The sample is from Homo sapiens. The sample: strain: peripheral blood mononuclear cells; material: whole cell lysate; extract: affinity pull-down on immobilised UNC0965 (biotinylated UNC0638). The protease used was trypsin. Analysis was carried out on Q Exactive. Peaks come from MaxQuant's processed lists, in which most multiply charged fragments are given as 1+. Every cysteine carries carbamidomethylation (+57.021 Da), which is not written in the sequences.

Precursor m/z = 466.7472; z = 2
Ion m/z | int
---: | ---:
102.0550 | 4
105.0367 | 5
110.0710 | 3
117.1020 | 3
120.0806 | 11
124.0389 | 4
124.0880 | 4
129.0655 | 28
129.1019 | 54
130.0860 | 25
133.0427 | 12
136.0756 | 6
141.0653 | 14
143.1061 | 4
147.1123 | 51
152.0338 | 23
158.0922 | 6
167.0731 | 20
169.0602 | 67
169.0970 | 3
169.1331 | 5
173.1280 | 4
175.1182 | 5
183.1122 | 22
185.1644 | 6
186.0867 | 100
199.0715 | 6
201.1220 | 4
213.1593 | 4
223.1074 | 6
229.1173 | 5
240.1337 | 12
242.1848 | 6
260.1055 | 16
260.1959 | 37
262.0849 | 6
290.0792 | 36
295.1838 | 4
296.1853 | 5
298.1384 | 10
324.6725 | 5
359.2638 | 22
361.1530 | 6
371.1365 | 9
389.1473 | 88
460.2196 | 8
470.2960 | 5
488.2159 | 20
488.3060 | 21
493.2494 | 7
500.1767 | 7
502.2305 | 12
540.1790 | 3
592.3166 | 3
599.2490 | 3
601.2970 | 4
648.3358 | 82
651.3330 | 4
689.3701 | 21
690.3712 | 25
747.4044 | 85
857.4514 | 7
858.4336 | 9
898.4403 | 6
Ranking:
* GQVCEVLK, firm
Calculated monoisotopic mass: 931.4797 Da
Intensity explained: 73%
Bonds covered: 6 of 7
Precursor neutral mass: 931.480 Da
Residues the ladder does not order: G1-Q2
Matched peaks: E immonium (102.0550); y(1)-18 (129.1019); y(1)-17 (130.0860); C(cam) immonium (133.0427); y(1) (147.1123); a(2) (158.0922); b(2)-17 (169.0602); internal-VL-28 (185.1644); b(2) (186.0867); internal-EV-28 (201.1220); internal-VL (213.1593); internal-EV (229.1173); y(2)-18 (242.1848); internal-VC (260.1055); y(2) (260.1959); internal-CE-28 (262.0849); internal-CE (290.0792); y(5)^2+ (324.6725); y(3) (359.2638); internal-VCE-18 (371.1365); internal-VCE (389.1473); y(4)-18 (470.2960); internal-VCEV (488.2159); y(4) (488.3060); internal-CEVL (502.2305); y(5) (648.3358); y(6) (747.4044); y(7)-18 (857.4514); y(7)-17 (858.4336)